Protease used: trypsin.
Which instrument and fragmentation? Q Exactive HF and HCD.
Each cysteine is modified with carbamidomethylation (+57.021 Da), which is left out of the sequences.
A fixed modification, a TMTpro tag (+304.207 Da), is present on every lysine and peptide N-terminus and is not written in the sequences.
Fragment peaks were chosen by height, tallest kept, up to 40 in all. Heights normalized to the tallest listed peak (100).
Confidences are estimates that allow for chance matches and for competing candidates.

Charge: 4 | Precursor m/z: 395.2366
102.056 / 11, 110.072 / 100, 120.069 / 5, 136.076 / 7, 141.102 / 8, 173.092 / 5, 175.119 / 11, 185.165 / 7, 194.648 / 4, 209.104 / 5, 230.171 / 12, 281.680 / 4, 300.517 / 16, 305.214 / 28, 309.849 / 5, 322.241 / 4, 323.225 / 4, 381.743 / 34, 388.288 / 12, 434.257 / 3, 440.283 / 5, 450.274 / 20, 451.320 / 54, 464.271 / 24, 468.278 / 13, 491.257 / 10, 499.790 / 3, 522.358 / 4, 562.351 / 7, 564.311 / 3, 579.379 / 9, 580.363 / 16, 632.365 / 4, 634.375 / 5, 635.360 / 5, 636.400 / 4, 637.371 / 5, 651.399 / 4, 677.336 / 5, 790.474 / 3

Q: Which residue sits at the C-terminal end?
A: Lysine, i.e. K.

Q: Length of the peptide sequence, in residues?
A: It has 8 residues.

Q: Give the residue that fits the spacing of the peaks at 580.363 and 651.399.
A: The match is alanine (A): gap 71.036, residue mass 71.037.

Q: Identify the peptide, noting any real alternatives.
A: RISEHAEK (0.95)

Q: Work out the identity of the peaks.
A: 451.320 [y1]; 580.363 [y2]; 651.399 [y3]; 790.474 [b4]; 464.271 [b5++]; 309.849 [b5+++]; 499.790 [b6++]; 564.311 [b7++]; 562.351 [y2-H2O]; 281.680 [y2-H2O++]; 634.375 [y3-NH3]; 209.104 [internal HA]; 102.056 [imm E]; 110.072 [imm H]; 305.214 [tag ion]